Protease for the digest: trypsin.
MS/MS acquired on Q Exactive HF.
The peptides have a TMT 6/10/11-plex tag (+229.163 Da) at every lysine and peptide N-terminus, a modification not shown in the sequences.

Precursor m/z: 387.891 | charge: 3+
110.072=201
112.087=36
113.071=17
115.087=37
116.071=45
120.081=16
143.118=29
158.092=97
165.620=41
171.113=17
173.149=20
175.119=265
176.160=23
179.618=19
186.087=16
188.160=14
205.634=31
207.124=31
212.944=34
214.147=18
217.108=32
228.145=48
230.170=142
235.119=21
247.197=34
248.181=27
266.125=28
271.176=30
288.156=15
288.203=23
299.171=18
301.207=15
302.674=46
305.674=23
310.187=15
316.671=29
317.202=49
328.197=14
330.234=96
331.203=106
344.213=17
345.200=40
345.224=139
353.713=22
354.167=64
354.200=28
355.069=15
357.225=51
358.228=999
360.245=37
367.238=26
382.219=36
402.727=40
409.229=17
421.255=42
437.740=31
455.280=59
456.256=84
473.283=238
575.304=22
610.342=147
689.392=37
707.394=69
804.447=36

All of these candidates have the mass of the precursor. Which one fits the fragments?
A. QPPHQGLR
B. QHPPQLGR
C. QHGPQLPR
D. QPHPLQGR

A. Per candidate, the matched b and y ions number 16 for A, 9 for B, 4 for C and 10 for D.

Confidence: 99%
Labelled peaks: 358.228 (b1), 175.119 (y1), 473.283 (y4), 110.072 (H immonium), 610.342 (y5), 230.170 (intact tag), 345.224 (y3), 158.092 (y1-NH3), 330.234 (a1), 456.256 (y4-NH3), 707.394 (y6), 455.280 (b2), 402.727 (y7^2+), 345.200 (b4^2+), 689.392 (b4), 804.447 (y7), 382.219 (precursor-NH3^3+), 112.087 (R-NH3 immonium), 207.124 (int PH-CO), 437.740 (b6^2+), 271.176 (y2-NH3), 143.118 (int GL-CO), 266.125 (int HQ), 354.200 (y6^2+), 288.203 (y2), 305.674 (y5^2+), 235.119 (int PH), 299.171 (int QGL), 171.113 (int GL), 409.229 (b5^2+), 186.087 (int QG), 328.197 (y3-NH3)